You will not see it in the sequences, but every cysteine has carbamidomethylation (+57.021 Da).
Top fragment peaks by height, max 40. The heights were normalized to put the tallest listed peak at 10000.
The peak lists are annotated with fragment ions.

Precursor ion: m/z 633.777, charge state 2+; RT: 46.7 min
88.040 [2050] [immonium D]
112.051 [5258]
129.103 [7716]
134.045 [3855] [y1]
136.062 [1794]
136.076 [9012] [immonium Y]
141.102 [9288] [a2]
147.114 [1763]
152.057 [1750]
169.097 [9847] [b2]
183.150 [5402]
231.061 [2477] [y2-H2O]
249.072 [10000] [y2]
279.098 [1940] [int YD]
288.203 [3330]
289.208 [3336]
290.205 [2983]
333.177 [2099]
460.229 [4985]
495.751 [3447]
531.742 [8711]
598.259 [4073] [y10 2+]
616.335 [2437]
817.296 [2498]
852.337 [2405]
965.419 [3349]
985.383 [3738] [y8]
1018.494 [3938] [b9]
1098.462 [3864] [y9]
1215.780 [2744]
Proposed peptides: {"APLNKEDSYDD": "almost certain, 99%"}
Theoretical neutral mass: 1265.5412 Da | Intensity explained: 49% | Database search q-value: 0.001 | Source protein: Sensor protein VraS (vraS, Q7A2Q0) | Position in protein: 337-347 | Residues the ladder does not order: N4-Y9

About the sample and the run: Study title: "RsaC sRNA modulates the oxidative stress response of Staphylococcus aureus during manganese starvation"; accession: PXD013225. The sample under study is from Staphylococcus aureus. Protease: trypsin.